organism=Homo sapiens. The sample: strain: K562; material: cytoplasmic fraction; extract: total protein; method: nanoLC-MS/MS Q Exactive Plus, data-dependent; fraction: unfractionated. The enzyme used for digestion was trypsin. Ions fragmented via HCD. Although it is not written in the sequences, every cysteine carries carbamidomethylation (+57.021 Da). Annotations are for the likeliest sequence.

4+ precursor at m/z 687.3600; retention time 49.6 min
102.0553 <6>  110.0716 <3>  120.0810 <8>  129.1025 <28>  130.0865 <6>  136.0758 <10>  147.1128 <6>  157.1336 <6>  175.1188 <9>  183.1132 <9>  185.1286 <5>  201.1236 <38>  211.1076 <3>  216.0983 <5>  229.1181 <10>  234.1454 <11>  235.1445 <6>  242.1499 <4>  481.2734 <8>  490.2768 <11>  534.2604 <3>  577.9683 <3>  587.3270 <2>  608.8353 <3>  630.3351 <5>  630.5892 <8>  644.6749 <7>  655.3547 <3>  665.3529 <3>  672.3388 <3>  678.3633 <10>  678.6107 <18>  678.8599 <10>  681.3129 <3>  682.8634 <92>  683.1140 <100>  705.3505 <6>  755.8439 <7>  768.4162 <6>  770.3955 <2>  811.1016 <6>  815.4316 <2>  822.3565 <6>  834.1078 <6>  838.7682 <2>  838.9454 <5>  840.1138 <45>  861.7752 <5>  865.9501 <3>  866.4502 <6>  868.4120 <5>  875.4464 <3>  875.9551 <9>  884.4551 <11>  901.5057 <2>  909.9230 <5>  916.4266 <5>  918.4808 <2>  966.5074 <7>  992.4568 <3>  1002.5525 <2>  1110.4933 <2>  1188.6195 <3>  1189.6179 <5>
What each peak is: a1 = 102.0553 | imm(F) = 120.0810 | y1-H2O = 129.1025 | y1-NH3 = 130.0865 | y1 = 147.1128 | a2 = 201.1236 | b2-H2O = 211.1076 | SQ internal = 216.0983 | b2 = 229.1181 | y2 = 234.1454 | y8-H2O++ = 481.2734 | y8++ = 490.2768 | y22++++ = 630.3351 | y22++++ isotope = 630.5892 | y17+++ = 644.6749 | prec-H2O++++ = 682.8634 | prec-NH3++++ = 683.1140 | y20+++ = 768.4162 | y21+++ = 811.1016 | b7 = 815.4316 | y14++ = 838.9454 | y22+++ = 840.1138 | y15-NH3++ = 865.9501 | y15-NH3++ isotope = 866.4502 | b16-H2O++ = 875.4464 | b16++ = 884.4551 | y17++ = 966.5074
Plausible peptides:
* EVSQSRKPSASERLPDEKVELFSK (90%)
Elemental formula: C118H196N34O41
Calculated monoisotopic mass: 2745.4297 Da
Mass error: -6.8 ppm
Matched intensity: 70%
Cleavages seen: 8 of 23
Probably mixed in: SGMRFNEVAAQYSEDKAR, charge 3, m/z 686.99; its peaks: y1 = 175.1188 | y6 = 705.3505 | b7 = 822.3565 | y7 = 868.4120 | b9 = 992.4568